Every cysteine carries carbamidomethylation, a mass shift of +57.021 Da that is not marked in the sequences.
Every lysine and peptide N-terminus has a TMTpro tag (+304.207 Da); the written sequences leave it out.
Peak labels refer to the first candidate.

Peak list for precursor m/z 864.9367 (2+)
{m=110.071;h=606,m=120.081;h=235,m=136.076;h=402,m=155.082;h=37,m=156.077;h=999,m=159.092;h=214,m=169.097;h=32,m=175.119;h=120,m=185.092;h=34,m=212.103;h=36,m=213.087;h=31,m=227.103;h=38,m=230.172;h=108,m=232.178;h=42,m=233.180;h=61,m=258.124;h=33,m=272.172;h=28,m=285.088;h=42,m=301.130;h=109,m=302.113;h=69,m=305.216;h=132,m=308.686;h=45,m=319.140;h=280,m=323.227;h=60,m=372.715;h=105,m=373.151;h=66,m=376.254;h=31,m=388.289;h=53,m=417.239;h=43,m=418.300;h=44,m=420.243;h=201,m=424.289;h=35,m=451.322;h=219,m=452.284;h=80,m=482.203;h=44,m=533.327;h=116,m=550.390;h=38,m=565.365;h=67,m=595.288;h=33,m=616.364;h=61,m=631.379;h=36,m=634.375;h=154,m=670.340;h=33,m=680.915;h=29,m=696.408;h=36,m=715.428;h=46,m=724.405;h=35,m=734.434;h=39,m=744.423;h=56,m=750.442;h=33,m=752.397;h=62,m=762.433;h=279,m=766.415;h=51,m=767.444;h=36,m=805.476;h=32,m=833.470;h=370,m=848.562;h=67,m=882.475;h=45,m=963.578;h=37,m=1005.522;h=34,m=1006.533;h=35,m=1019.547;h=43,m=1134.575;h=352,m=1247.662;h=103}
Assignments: 156.077: y1 | 319.140: y2 | 482.203: y3 | 595.288: y4 | 420.243: b1 | 533.327: b2 | 634.375: b3 | 762.433: b4 | 833.470: b5 | 1019.547: b6 | 1134.575: b7 | 1247.662: b8 | 301.130: y2-H2O | 616.364: b3-H2O | 744.423: b4-H2O | 734.434: a4 | 805.476: a5 | 258.124: internal AW | 302.113: internal WD | 373.151: internal AWD | 110.071: imm. H | 136.076: imm. Y | 159.092: imm. W | 305.216: whole tag
Sequence: DLTQAWDLYYH, very strong, 99%
Theoretical neutral mass: 1727.8480 Da
Matched intensity: 68%
Bonds covered: 10 of 10
Protein match: Serine/threonine-protein kinase mTOR (MTOR, P42345)
Position in protein: 2096-2106
Protein's organism: Homo sapiens
Neutral mass: 1727.859 Da
Order taken from the database: none

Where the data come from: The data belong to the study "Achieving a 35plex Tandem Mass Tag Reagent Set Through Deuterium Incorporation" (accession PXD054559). Derived from Homo sapiens. Sample details: material: cells. The protease here was trypsin. Fragmentation type: HCD.